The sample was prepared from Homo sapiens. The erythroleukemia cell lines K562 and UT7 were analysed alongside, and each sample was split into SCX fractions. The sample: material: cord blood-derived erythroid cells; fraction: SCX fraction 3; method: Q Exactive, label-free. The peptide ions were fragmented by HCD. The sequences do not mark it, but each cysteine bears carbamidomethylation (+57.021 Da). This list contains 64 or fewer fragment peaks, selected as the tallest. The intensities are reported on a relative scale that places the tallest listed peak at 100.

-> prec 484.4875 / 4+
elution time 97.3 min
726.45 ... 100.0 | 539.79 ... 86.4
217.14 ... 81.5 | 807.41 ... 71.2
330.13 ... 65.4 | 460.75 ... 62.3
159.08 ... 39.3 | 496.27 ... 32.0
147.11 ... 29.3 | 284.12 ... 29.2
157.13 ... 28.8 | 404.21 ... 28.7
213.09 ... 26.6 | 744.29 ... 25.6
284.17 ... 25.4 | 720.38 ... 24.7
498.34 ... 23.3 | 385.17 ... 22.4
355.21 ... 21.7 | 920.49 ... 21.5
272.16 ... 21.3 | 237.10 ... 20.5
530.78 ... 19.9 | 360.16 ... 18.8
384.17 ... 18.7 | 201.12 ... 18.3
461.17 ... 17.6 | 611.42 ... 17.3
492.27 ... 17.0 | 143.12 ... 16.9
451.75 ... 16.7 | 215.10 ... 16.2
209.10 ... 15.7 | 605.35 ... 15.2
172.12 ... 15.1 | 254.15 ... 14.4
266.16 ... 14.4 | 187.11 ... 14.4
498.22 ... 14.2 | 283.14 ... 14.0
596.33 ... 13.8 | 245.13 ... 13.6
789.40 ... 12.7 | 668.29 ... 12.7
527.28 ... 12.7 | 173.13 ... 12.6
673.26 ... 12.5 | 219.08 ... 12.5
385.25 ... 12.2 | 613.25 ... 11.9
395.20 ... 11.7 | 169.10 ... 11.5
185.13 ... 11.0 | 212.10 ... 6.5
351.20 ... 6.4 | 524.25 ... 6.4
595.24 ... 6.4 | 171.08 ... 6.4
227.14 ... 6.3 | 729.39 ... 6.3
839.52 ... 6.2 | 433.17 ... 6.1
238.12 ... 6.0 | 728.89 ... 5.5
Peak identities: 147.11 y1; 157.13 internal-AL-CO; 159.08 internal-SA; 173.13 internal-LS-CO; 185.13 internal-AL; 187.11 a2; 201.12 internal-LS; 209.10 internal-HA; 213.09 internal-PN[Deamidated]; 215.10 b2; 254.15 internal-ALS-H2O; 266.16 y2-H2O; 272.16 internal-ALS; 284.12 internal-PN[Deamidated]A; 284.17 y2; 330.13 b3; 355.21 y3; 395.20 y7-H2O^2; 404.21 y7^2; 433.17 a4; 451.75 y8-H2O^2; 460.75 y8^2; 461.17 b4; 492.27 y4; 496.27 y9^2; 530.78 y10-H2O^2; 539.79 y10^2; 596.33 y11^2; 605.35 y5; 720.38 y6; 728.89 y14-H2O^2; 729.39 y14-H2O^2+i; 744.29 b7; 789.40 y7-H2O; 807.41 y7; 920.49 y8
Possible sequences:
#1 VDDMPN[Deamidated]ALSALSDLHAHK [0.99]
Molecular formula: C82H131N23O29S | Backbone bonds with an ion: 14 of 17 | Protein match: Hemoglobin subunit alpha (HBA1, P69905) | Position in protein: 74-91 | Taxon: Homo sapiens | Neutral mass: 1933.921 Da